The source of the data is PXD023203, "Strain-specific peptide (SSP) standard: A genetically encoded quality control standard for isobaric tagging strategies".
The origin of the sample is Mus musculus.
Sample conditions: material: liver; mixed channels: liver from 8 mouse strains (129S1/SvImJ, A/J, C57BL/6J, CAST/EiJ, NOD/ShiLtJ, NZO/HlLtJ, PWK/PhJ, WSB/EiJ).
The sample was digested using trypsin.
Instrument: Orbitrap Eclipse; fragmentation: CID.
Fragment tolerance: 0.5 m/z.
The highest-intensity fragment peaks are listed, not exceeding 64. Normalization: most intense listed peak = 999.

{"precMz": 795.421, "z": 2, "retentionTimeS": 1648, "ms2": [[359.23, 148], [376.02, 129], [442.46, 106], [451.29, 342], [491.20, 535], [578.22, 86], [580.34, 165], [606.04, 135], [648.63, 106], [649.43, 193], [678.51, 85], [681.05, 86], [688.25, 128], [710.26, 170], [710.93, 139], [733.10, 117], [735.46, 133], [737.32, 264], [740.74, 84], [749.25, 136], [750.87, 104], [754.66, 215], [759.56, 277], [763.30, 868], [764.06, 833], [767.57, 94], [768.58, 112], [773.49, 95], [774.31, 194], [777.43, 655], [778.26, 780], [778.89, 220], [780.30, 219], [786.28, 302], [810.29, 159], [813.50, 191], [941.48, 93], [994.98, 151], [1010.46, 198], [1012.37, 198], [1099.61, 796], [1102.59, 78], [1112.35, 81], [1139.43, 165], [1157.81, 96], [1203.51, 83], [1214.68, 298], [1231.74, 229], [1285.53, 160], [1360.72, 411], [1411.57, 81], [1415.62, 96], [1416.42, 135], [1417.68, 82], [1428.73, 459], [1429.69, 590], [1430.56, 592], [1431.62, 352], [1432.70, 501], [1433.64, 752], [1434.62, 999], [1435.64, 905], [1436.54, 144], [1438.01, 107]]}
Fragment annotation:
  376.02 b1+
  451.29 y1+
  491.20 b2+
  578.22 b3+
  580.34 y2+
  649.43 b4+
  780.30 b5+
  786.28 prec-H2O++
  810.29 y4+
  941.48 y5+
  1010.46 b7+
  1012.37 y6+
  1099.61 y7+
  1139.43 b8+
  1214.68 y8+
Leading candidate: [TMTpro]-ADSAMTEEK[TMTpro]
How sure: 0.99
Modified residues: a TMTpro tag on the N-terminus and a TMTpro tag on K9; Chemical formula: C54[13C]14H114N12[15N]4O24S; Calculated mass: 1588.8264 Da; Share of listed intensity explained: 22%; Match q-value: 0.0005; Source protein: Solute carrier family 2, facilitated glucose transporter member 9 (Slc2a9, Q3T9X0); Residues: 508-516; Protein's organism: Mus musculus; Precursor neutral mass: 1588.827 Da